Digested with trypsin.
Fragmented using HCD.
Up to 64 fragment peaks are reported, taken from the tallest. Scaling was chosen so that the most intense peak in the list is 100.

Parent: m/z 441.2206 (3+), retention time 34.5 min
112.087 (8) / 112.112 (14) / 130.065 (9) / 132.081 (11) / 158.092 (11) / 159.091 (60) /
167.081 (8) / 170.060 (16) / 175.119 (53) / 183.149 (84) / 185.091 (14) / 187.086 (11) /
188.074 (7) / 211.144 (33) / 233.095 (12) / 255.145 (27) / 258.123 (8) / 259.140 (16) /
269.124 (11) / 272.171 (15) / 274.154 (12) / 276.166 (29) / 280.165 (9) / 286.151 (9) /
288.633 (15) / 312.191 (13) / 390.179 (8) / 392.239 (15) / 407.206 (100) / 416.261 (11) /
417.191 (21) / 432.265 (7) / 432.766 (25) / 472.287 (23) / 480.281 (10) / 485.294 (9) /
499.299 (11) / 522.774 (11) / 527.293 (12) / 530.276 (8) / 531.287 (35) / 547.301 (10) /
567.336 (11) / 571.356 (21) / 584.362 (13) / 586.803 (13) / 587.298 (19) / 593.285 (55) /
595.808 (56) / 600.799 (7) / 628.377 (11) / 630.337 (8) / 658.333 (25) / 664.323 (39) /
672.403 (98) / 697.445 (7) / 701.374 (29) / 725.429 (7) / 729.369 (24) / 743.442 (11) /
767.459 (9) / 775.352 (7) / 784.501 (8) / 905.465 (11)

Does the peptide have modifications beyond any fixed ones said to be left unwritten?
Negative.

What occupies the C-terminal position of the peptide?
It is arginine (R).

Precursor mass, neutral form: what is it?
Neutral mass = 3 × (m/z − 1.00728) = 1320.640 Da.

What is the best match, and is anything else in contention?
MERLQAWMTR (0.99)

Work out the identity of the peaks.
175.119 is y1 | 276.166 is y2 | 407.206 is y3 | 593.285 is y4 | 664.323 is y5 | 905.465 is y7 | 531.287 is y8^2 | 595.808 is y9^2 | 417.191 is b3 | 530.276 is b4 | 658.333 is b5 | 729.369 is b6 | 158.092 is y1-17 | 259.140 is y2-17 | 390.179 is y3-17 | 288.633 is y4-17^2 | 775.352 is y6-17 | 522.774 is y8-17^2 | 586.803 is y9-18^2 | 587.298 is y9-17^2 | 233.095 is a2 | 630.337 is a5 | 701.374 is a6 | 258.123 is int AW | 286.151 is int ER | 527.293 is int ERLQ | 112.087 is immonium R-17 | 159.091 is immonium W

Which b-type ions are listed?
b3, b4, b5 and b6.

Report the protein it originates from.
Sorting nexin-9 (SNX9, Q9Y5X1), residues 328 to 337.

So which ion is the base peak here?
What appears at m/z 407.206 is y3, namely the last 3 residues (MTR), charge 1+.